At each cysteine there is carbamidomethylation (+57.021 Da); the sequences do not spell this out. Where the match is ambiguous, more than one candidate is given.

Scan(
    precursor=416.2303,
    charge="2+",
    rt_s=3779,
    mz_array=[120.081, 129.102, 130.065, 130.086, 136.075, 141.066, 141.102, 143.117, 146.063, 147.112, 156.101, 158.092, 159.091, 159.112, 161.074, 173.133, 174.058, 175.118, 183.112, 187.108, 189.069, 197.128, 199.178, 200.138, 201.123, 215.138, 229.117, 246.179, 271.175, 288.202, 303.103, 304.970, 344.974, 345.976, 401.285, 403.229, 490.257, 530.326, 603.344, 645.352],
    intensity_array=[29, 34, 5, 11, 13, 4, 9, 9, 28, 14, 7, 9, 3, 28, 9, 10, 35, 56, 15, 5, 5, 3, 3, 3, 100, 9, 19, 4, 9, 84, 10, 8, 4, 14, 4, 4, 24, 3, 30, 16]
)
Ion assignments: 175.118 [y1 +R] | 288.202 [y2 +L] | 403.229 [y3 +D] | 490.257 [y4 +S] | 603.344 [y5 +L] | 229.117 [b2 +DL] | 158.092 [y1-NH3] | 271.175 [y2-NH3] | 201.123 [a2]
Interpretation: DLLSDLR
Posterior probability: 90%
Could also be: DIISDIR - 5%
PTMs: none
Calculated monoisotopic mass: 830.4498 Da
Precursor mass error: -4.5 ppm
Matched intensity: 49%
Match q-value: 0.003
Stretches of unproven order: D1-L2

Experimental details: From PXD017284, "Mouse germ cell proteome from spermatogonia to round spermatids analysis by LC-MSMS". Sampled organism(s): Mus musculus. The sample: material: male germ cells; fraction: fraction 1. Enzyme: trypsin. How were the spectra acquired? On Q Exactive HF, using HCD.